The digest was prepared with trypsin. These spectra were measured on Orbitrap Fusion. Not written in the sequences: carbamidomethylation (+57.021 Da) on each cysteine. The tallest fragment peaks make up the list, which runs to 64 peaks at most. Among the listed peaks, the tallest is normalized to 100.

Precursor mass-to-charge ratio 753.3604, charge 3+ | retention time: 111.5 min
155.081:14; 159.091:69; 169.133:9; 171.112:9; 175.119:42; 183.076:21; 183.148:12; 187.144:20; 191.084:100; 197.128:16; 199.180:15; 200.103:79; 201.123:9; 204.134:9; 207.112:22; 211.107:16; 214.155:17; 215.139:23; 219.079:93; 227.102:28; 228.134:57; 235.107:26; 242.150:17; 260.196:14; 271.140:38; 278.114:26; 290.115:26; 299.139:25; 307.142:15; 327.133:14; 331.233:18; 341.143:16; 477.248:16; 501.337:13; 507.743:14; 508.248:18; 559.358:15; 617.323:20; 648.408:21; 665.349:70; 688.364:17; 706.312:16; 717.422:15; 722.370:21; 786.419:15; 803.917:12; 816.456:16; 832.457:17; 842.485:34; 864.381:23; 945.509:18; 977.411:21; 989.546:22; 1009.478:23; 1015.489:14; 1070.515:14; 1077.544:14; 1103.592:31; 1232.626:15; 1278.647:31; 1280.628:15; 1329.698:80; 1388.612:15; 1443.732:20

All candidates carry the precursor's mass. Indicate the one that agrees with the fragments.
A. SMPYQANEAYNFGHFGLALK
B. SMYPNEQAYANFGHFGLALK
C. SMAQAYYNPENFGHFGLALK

SMAQAYYNPENFGHFGLALK, listed as C. Compare the matched b and y ions: 8 for A, 8 for B and 14 for C.

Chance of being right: 0.99
Fragment ions: a2 191.084 | b2 219.079 | internal GLA 242.150 | y2 260.196 | internal AQA 271.140 | b3 290.115 | y3 331.233 | internal NPE 341.143 | y5 501.337 | y6 648.408 | y12²⁺ 665.349 | y13²⁺ 722.370 | y8 842.485 | y9 989.546 | y10 1103.592 | y11 1232.626 | y12 1329.698 | y13 1443.732